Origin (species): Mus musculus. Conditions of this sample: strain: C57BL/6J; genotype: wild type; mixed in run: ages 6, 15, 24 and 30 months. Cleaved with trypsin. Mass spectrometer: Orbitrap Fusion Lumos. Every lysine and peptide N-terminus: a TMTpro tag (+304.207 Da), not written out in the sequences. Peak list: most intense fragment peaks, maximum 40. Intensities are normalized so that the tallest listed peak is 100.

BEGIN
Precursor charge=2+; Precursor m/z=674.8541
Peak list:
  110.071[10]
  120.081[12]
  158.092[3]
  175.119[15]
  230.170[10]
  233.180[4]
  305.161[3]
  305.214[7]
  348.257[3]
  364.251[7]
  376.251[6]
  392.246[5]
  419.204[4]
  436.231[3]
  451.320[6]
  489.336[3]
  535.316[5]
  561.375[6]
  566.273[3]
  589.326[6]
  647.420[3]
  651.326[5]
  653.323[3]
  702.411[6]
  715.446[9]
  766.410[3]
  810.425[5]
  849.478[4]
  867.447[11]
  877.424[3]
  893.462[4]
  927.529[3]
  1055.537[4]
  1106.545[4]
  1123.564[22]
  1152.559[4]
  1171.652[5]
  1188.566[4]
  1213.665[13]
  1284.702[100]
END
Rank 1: SM(ox)NIFGGFR
Chance of being right: 99%
Calculated monoisotopic mass: 1347.6930 Da
Mass error: +0.5 ppm
Intensity explained: 28%
Cleavages seen: 6 of 8
Protein match: Mitochondrial adenyl nucleotide antiporter SLC25A24 (Slc25a24, Q8BMD8)
Organism: Mus musculus
Measured neutral mass: 1347.694 Da
Order not shown by the fragments: G6-F8
Interpreted peaks: 175.119: y1; 436.231: y4; 810.425: y7; 392.246: b1; 653.323: b3; 766.410: b4; 158.092: y1-NH3; 305.161: y2-NH3; 419.204: y4-NH3; 566.273: y5-NH3; 893.462: y8-CH4SO; 589.326: b3-CH4SO; 702.411: b4-CH4SO; 849.478: b5-CH4SO; 364.251: a1; 120.081: immonium F; 305.214: cleaved tag